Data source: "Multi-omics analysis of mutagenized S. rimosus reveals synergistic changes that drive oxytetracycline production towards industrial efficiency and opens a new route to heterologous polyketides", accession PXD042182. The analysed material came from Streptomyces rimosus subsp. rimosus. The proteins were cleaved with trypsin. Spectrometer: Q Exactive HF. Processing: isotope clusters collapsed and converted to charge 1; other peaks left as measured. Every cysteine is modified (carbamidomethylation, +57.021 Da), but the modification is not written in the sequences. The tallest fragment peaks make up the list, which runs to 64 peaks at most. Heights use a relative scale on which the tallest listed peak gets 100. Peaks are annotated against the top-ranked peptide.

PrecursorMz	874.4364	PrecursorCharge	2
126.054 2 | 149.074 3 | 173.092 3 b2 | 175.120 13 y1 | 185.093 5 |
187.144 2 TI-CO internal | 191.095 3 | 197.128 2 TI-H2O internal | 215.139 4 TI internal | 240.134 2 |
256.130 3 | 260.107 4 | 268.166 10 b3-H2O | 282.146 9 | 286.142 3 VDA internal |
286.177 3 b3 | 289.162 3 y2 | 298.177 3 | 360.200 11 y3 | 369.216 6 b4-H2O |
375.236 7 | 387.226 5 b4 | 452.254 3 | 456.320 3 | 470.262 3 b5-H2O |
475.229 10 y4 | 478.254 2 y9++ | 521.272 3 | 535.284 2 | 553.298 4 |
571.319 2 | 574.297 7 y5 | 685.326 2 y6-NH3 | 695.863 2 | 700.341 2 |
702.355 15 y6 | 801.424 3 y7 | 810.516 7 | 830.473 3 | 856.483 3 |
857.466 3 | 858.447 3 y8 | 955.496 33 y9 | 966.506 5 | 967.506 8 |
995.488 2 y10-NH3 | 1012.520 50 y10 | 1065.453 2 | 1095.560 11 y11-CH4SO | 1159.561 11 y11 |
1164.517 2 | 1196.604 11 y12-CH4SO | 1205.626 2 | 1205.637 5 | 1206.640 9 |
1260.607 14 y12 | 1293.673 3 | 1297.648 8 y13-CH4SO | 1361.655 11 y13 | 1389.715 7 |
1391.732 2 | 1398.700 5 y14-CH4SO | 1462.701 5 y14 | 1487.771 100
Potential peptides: {"ATITTTM(+15.99)GPGVQVDANR": "near certain, 99%"}
Elemental formula: C71H122N22O27S
Intensity explained: 55%
Cleavages seen: 15 of 16
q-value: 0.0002
Organism: Streptomyces rimosus
Residues the ladder does not order: A1-T2